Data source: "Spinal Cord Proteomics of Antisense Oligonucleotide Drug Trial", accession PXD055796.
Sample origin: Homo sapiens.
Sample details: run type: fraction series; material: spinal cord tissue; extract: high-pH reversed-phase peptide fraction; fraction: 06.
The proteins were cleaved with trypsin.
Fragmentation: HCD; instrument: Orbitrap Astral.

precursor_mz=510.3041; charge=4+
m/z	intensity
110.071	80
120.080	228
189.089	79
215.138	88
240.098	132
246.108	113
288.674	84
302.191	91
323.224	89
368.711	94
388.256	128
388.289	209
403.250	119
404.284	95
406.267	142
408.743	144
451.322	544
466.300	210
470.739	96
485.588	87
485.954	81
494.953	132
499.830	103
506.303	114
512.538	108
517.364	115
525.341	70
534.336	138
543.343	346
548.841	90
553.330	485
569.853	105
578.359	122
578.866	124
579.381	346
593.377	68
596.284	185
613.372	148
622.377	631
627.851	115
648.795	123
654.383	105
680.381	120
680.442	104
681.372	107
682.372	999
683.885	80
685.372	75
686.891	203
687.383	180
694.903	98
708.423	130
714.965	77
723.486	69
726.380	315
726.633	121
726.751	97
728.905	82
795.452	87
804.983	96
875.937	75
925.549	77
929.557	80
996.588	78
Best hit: (+304.21)-TFEISASDK(+304.21)K(+304.21) [almost certain]
PTMs: a TMTpro tag on the N-terminus, a TMTpro tag on K9 and a TMTpro tag on K10; Elemental formula: C73[13C]21H155N15[15N]6O27; Mass error: -2.7 ppm; Explained intensity: 43%; Species: Homo sapiens
Labelled peaks: 682.372 is b3; 622.377 is y6^2+; 451.322 is y1; 553.330 is b2; 543.343 is y4^2+; 120.080 is immonium F; 613.372 is y6-H2O^2+; 406.267 is b1; 534.336 is y4-H2O^2+; 578.866 is y5^2+; 246.108 is internal-SAS; 654.383 is a3; 569.853 is y5-H2O^2+; 499.830 is y3^2+; 795.452 is b4; 525.341 is a2